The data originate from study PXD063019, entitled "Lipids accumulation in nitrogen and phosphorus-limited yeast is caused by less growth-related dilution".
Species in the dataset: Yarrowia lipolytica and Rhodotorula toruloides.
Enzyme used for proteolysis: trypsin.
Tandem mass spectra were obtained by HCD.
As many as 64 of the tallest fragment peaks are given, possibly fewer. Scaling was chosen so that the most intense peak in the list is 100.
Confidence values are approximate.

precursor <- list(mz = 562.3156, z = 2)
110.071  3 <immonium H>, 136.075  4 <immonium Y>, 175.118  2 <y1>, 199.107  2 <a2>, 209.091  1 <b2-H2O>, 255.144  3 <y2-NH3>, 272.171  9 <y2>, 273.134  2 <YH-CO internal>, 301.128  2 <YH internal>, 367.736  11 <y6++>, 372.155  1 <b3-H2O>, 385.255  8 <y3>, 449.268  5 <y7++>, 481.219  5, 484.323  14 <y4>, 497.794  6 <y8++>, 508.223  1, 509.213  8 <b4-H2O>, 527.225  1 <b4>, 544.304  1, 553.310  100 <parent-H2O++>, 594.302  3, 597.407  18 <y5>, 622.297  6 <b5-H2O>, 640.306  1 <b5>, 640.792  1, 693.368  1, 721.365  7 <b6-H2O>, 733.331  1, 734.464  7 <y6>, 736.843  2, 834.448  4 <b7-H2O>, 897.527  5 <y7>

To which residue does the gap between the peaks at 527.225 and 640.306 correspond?
The gap equals 113.081 and corresponds to leucine or isoleucine (L/I), which has a residue mass of 113.084.

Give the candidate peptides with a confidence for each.
EPYHLVIPR
Match probability: 0.99
Alternatives: n/a

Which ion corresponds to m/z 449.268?
m/z 449.268: y7++, the last 7 residues (YHLVIPR), charge 2+.

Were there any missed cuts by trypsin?
None present.

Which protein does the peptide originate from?
Small ribosomal subunit protein mS29 (AAT19DRAFT_16410, A0A2T0A3E7, Rhodotorula toruloides), residues 306 to 314 (not unique: other genes encoding it, 1).

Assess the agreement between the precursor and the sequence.
Error in ppm: -1.7 (calculated m/z 562.3166).